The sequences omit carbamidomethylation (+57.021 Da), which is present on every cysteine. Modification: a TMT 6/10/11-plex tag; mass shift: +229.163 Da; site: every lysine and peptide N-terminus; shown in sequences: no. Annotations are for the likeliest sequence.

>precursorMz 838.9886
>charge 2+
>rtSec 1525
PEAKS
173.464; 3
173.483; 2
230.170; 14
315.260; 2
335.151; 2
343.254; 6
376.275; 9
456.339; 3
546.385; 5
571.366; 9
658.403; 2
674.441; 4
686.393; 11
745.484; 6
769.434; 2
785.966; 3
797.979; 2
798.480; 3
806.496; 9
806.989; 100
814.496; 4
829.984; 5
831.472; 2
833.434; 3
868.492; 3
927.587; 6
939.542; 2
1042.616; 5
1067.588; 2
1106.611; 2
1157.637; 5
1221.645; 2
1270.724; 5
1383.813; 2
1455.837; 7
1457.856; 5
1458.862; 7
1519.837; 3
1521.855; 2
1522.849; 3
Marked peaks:
376.275 y1 +K
546.385 y3 +GL
674.441 y4 +Q
745.484 y5 +A
1106.611 y8 +DM[+15.9949]V
1221.645 y9 +D
343.254 b1 +L
456.339 b2 +I
571.366 b3 +D
686.393 b4 +D
833.434 b5 +M[+15.9949]
927.587 y7-CH4SO
1042.616 y8-CH4SO
1157.637 y9-CH4SO
1270.724 y10-CH4SO
769.434 b5-CH4SO
939.542 b7-CH4SO
315.260 a1
658.403 a4
806.989 precursor-CH4SO²⁺
829.984 precursor-H2O²⁺
230.170 tag ion
Putative peptide: LIDDM[+15.9949]VAQGLK [secure]
Elemental formula: C68[13C]8H131N15[15N]2O22S | Precursor mass error: +2.5 ppm | Explained intensity: 76% | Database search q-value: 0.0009 | Source protein: Isocitrate dehydrogenase [NADP] (CHLRE_04g214500v5, A0A2K3DTT8) | Species: Chlamydomonas reinhardtii

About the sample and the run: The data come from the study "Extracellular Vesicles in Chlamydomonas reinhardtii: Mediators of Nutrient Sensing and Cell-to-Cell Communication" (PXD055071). This one is from Chlamydomonas reinhardtii. Experimental condition: material: extracellular vesicles from culture medium. The proteins had been digested by trypsin. Instrument: Orbitrap Fusion; fragmentation: HCD.